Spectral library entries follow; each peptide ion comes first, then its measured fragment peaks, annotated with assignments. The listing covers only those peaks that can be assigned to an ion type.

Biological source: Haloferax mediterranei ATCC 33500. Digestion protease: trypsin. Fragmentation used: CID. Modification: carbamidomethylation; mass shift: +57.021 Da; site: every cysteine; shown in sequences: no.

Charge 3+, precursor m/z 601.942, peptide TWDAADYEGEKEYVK
72.08/14 = immonium V
74.06/11 = y_1^2
136.07/4 = immonium Y
147.11/12 = y_1
159.09/5 = immonium W
260.14/80 = a_2
288.14/38 = b_2
302.11/3 = int WD
373.13/3 = int DAAD
403.16/7 = b_3
568.26/8 = y_14^3
572.77/5 = y_9^2
595.93/6 = p-18^3
630.29/4 = y_10^2
665.80/11 = y_11^2
701.33/9 = y_12^2
749.84/4 = y_13-18^2
750.33/5 = y_13-17^2
758.85/100 = y_13^2
852.45/9 = y_7
Est. probability: 0.99

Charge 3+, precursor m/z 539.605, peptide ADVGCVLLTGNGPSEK
70.06/12 = immonium P
72.08/58 = immonium V
84.04/7 = immonium E-18
86.10/100 = immonium L/I
147.11/22 = y_1
159.08/33 = a_2
187.07/27 = b_2
286.14/6 = b_3
317.13/25 = int VGC
430.21/9 = int GCVL
451.73/10 = y_9^2
503.19/8 = b_5
517.26/12 = y_5
533.92/9 = p-17^3
602.26/15 = b_6
631.31/22 = y_6
688.33/18 = y_7
715.34/17 = b_7
789.37/35 = y_8
885.44/8 = y_9-17
902.46/12 = y_9
Est. probability: 0.99

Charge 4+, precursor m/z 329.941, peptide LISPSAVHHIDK
60.04/12 = immonium S
70.06/27 = immonium P
72.08/13 = immonium V
84.08/13 = immonium K-17
86.10/100 = immonium L/I
110.07/18 = immonium H
129.10/8 = y_1-18
143.12/3 = int AV-28
159.07/5 = int SA
171.11/4 = int AV
199.18/21 = a_2
201.12/7 = int IS
227.17/15 = b_2
237.13/3 = int VH
256.65/5 = y_4^2
273.82/3 = y_7^3
275.12/5 = int HH
314.21/12 = b_3
316.67/4 = y_5-17^2
325.17/8 = y_5^2
325.68/9 = p-17^4
335.18/25 = y_9^3
364.19/22 = y_10^3
374.71/9 = y_6^2
410.22/7 = y_7^2
444.74/3 = y_8-18^2
445.23/3 = y_8-17^2
453.74/8 = y_8^2
502.28/6 = y_9^2
512.28/10 = y_4
537.28/3 = y_10-17^2
545.78/4 = y_10^2
649.35/5 = y_5
Est. probability: 0.99